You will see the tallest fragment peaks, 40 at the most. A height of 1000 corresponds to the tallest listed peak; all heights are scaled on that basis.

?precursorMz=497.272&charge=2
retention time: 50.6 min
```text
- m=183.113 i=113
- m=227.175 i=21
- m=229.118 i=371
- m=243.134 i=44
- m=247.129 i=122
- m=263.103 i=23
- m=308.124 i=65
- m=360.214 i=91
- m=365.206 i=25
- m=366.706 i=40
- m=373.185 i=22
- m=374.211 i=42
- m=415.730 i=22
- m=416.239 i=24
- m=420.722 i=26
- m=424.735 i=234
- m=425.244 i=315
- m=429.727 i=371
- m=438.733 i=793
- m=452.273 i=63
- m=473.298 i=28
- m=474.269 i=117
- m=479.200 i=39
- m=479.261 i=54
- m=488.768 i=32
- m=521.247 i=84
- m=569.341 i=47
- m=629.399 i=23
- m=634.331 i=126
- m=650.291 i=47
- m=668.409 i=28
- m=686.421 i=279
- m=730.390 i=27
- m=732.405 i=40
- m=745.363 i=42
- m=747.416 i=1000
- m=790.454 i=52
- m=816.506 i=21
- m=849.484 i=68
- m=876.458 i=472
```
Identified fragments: 247.129: y2 +EV | 360.214: y3 +L | 473.298: y4 +L | 629.399: y5 +R | 686.421: y6 +G | 849.484: y7 +Y | 425.244: y7^2+ | 308.124: b3 +SGY | 521.247: b5 +GR | 634.331: b6 +L | 747.416: b7 +L | 374.211: b7^2+ | 876.458: b8 +E | 438.733: b8^2+ | 229.118: y2-H2O | 668.409: y6-H2O | 416.239: y7-H2O^2+ | 730.390: b7-NH3 | 365.206: b7-H2O^2+ | 429.727: b8-H2O^2+ | 227.175: int LL | 243.134: int LE
Proposed peptide: SGYGRLLEV
Certainty: secure, 99%
Other possibilities: none
Chemical formula: C44H72N12O14
Monoisotopic mass: 992.5291 Da
Explained intensity: 81%
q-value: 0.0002
Source protein: Serine/arginine-rich splicing factor 6 (SRSF6, Q13247)
Measured neutral mass: 992.529 Da

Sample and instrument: Material from Homo sapiens was analysed. Prep note: protease digestion skipped. Frag. method: CID.